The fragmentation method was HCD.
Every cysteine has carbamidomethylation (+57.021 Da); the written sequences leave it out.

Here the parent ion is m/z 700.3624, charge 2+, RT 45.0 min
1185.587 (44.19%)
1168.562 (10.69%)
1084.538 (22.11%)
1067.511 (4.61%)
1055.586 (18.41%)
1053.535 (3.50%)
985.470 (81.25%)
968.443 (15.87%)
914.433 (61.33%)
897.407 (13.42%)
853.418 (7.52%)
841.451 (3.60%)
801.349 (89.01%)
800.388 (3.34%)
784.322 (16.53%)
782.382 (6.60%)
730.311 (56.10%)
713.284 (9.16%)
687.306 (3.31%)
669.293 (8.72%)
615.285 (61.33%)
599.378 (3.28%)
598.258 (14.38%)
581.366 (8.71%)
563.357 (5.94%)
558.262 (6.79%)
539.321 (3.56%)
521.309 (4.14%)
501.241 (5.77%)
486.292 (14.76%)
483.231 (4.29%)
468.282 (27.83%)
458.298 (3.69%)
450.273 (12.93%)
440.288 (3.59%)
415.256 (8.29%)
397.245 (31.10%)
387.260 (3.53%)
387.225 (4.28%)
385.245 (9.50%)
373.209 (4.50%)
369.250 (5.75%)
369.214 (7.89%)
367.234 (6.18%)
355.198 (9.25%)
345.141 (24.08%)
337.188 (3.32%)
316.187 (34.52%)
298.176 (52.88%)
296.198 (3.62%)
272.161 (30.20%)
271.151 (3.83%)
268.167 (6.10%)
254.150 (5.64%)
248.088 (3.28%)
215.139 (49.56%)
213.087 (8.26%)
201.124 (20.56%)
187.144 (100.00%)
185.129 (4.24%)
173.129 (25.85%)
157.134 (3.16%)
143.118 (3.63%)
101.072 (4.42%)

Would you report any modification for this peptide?
No, none to report.

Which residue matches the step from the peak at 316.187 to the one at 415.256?
gap=99.069; residue=valine (V); residue mass=99.068

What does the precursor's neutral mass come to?
Using (m/z − 1.00728) × 2, the mass is 1398.710 Da.

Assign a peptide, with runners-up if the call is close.
1. TITVALADGGRPDN	99%

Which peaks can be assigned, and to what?
248.088	y2
345.141	y3
501.241	y4
558.262	y5
615.285	y6
730.311	y7
801.349	y8
914.433	y9
985.470	y10
1084.538	y11
1185.587	y12
215.139	b2
316.187	b3
415.256	b4
486.292	b5
599.378	b6
1055.586	b11
483.231	y4-H2O
598.258	y6-NH3
713.284	y7-NH3
784.322	y8-NH3
897.407	y9-NH3
968.443	y10-NH3
1067.511	y11-NH3
1168.562	y12-NH3
298.176	b3-H2O
397.245	b4-H2O
468.282	b5-H2O
581.366	b6-H2O
187.144	a2
387.260	a4
458.298	a5
157.134	AL-CO internal
173.129	TV-CO internal
185.129	AL internal
201.124	TV internal
213.087	PD internal
254.150	TVA-H2O internal
271.151	GGR internal
272.161	TVA internal
385.245	ITVA internal

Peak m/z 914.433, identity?
The ion y9 gives the peak at m/z 914.433; it corresponds to the last 9 residues (LADGGRPDN), charge 1+.